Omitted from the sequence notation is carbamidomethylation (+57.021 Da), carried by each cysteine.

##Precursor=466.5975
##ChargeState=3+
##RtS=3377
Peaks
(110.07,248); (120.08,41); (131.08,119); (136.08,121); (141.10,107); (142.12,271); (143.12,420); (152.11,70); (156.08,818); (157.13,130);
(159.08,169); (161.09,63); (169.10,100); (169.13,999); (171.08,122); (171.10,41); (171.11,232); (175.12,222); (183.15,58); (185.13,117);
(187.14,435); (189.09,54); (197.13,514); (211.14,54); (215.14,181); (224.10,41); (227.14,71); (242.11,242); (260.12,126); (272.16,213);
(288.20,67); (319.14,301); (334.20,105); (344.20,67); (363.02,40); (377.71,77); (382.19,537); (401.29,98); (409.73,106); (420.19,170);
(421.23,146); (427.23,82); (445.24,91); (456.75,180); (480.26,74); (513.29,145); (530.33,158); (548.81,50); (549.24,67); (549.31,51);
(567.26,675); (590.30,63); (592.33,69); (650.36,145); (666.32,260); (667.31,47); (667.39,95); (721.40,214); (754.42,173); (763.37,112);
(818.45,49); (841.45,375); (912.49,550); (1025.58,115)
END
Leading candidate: ITSALASSHEILR
Probability: 0.99
Elemental formula: C60H104N18O20
Precursor mass error: +2.3 ppm
Intensity explained: 40%
Backbone bonds with an ion: 11 of 12
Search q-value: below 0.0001
Protein: Flagellar associated protein (CHLRE_03g171900v5, A0A2K3DX53)
Taxon: Chlamydomonas reinhardtii
Neutral mass: 1396.771 Da
Order not fixed by the main ion series: I1-T2
Labelled peaks: 110.07: Imm-H | 175.12: y1 | 187.14: a2 | 197.13: b2-H2O | 215.14: b2 | 242.11: internal-TSA-H2O | 260.12: internal-TSA | 272.16: internal-SAL | 288.20: y2 | 334.20: y5^2 | 377.71: y6^2 | 401.29: y3 | 421.23: y7^2 | 456.75: y8^2 | 513.29: y9^2 | 530.33: y4 | 548.81: y10^2 | 549.31: y10^2+i | 592.33: y11^2 | 650.36: y5-NH3 | 667.39: y5 | 754.42: y6 | 841.45: y7 | 912.49: y8 | 1025.58: y9

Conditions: Derived from Chlamydomonas reinhardtii. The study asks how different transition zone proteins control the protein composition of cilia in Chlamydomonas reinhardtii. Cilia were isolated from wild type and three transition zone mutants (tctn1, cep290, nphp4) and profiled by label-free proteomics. The sample: strain: 21gr (CC-1690, mt+); genotype: wild type; material: cilia. The peptides result from digestion with trypsin. Fragmentation was carried out by HCD, with Q Exactive HF as the instrument.